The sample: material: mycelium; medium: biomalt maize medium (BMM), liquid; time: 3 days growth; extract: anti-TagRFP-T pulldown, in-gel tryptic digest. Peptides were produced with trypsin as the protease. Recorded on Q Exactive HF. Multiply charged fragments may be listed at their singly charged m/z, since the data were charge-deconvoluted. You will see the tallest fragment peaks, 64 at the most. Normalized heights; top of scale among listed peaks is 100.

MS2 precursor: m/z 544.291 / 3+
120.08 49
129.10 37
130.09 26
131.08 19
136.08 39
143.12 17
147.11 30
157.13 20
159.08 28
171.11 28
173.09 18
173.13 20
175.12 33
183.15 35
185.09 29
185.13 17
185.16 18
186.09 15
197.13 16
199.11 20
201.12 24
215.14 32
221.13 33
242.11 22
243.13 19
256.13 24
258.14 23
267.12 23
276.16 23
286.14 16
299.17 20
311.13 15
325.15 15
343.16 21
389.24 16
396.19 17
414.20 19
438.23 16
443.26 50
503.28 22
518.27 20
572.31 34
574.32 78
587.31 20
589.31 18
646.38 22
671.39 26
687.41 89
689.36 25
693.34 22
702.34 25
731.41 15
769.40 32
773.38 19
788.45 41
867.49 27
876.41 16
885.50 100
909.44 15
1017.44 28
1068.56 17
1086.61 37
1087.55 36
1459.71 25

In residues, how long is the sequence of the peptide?
It has 16 residues.

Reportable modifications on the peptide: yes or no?
No, nothing to report.

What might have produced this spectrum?
* ASTTAISNPTLANIEK	0.99

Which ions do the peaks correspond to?
y1 = 147.11, y2 = 276.16, y3 = 389.24, y4 = 503.28, y5 = 574.32, y6 = 687.41, y7 = 788.45, y8 = 885.50, y8^2 = 443.26, b2 = 159.08, y1-H2O = 129.10, y1-NH3 = 130.09, y2-H2O = 258.14, y8-H2O = 867.49, y10-H2O = 1068.56, b3-H2O = 242.11, b4-H2O = 343.16, b5-H2O = 414.20, a2 = 131.08, LAN internal = 299.17